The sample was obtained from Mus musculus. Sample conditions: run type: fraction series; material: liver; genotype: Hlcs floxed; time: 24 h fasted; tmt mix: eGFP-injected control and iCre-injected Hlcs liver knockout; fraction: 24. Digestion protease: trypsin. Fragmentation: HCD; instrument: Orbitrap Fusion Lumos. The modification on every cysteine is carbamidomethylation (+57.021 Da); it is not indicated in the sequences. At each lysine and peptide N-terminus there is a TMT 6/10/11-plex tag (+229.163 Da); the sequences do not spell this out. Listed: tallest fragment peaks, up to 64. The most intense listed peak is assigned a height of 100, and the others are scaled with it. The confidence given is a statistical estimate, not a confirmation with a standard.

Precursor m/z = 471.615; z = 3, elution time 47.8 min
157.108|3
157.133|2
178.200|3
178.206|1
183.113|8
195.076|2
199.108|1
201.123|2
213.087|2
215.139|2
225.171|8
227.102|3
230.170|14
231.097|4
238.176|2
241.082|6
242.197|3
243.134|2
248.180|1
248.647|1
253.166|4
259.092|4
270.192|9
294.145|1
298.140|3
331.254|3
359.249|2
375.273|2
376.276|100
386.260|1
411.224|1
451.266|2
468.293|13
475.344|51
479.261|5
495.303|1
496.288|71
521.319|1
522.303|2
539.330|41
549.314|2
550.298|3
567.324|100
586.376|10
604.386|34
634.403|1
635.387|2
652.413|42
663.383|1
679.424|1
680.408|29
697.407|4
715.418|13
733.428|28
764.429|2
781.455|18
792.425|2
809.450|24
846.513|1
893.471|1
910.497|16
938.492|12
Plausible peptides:
#1 FFREEVK: leaning, 70%
Neutral mass: 1411.823 Da
What each peak is:
| m/z | ion |
|---|---|
| 230.170 | whole tag |
| 231.097 | internal EE-CO |
| 238.176 | y2++ |
| 241.082 | internal EE-H2O |
| 259.092 | internal EE |
| 359.249 | y1-NH3 |
| 376.276 | y1 |
| 475.344 | y2 |
| 586.376 | y3-H2O |
| 604.386 | y3 |
| 652.413 | a3 |
| 663.383 | b3-NH3 |
| 680.408 | b3 |
| 715.418 | y4-H2O |
| 733.428 | y4 |
| 781.455 | a4 |
| 792.425 | b4-NH3 |
| 809.450 | b4 |
| 910.497 | a5 |
| 938.492 | b5 |